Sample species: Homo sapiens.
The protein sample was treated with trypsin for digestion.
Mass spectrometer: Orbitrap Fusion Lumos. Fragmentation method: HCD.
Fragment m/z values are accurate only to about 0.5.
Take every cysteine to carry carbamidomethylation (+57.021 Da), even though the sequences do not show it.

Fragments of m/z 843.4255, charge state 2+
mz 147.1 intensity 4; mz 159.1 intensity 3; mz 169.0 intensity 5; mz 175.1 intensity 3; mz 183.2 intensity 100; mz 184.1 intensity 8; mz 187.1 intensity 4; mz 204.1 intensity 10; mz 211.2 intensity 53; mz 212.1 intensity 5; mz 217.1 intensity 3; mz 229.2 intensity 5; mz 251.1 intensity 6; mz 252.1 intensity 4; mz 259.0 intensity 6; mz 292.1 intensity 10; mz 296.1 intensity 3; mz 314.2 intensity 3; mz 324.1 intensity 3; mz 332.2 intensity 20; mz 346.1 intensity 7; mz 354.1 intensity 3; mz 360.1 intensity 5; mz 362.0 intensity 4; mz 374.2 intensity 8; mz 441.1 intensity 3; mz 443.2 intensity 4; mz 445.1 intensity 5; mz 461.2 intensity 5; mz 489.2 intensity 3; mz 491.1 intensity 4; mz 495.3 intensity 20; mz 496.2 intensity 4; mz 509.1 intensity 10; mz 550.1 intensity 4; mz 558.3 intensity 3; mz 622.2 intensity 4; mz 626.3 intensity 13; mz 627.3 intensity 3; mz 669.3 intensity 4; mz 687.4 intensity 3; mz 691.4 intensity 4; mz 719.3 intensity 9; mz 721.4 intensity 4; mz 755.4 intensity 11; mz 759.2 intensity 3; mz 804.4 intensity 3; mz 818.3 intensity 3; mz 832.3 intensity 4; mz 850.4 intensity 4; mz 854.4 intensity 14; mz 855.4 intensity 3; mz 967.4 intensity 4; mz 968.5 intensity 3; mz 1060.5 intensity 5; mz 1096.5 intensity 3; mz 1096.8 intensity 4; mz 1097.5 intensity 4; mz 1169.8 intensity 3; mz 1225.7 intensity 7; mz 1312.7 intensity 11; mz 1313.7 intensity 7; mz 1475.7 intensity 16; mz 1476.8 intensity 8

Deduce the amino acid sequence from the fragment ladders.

Precursor neutral mass is 1684.836 Da (m/z 843.4255, charge state 2+).

y-ion series, C-terminus onward, starting at 19.018 (water plus a proton):
y1 147.1: +128.1 = K/Q
y2 204.1: +57.0 = G
y3 332.2: +128.1 = K/Q
y4 495.3: +163.1 = Y
y5 626.3: +131.0 = M
y6 755.4: +129.1 = E
y7 854.4: +99.0 = V
y9 1096.5: +242.1 = a gap that may be E + L/I, or K/Q + N (this step gives no order)
y10 1225.7: +129.2 = E
y11 1312.7: +87.0 = S
y12 1475.7: +163.0 = Y
MH+ - last y ion: 210.1 = a gap that may be L/I + P (this step gives no order)

Reading from the N-terminal end, the b series starts at a proton (1.007):
b2 211.2: +210.2 = a gap that may be L/I + P (this step gives no order)
b3 374.2: +163.0 = Y
b4 461.2: +87.0 = S
b6 719.3: +258.1 = possibly E + E
b7 832.3: +113.0 = L/I
b9 1060.5: +228.2 = a gap that may be D + L/I, or E + V, or M + P, or N + N (this step gives no order)

Given the precursor mass, the b ion at 719.3 and the y ion at 1096.5 break bonds that are 128.9 apart: E

Combined: [210.2]YSEELVEMY(K/Q)G(K/Q). These steps give only the mass of each gap. Mass does not tell L from I, so L stands for either.

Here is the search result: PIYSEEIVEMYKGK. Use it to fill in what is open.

Gap 210.2 -> PI (210.137)
Whole peptide: calculated 1684.838 Da, measured 1684.836.

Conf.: 0.99
Fragment ions:
  147.1 y1
  204.1 y2
  332.2 y3
  495.3 y4
  626.3 y5
  755.4 y6
  854.4 y7
  1096.5 y9
  1225.7 y10
  1312.7 y11
  1475.7 y12
  211.2 b2
  374.2 b3
  461.2 b4
  719.3 b6
  832.3 b7
  1060.5 b9
  187.1 y2-NH3
  314.2 y3-H2O
  443.2 b4-H2O
  183.2 a2
  346.1 a3
  691.4 a6
  804.4 a7
  496.2 y4 isotope
  627.3 y5 isotope
  855.4 y7 isotope
  1313.7 y11 isotope
  1476.8 y12 isotope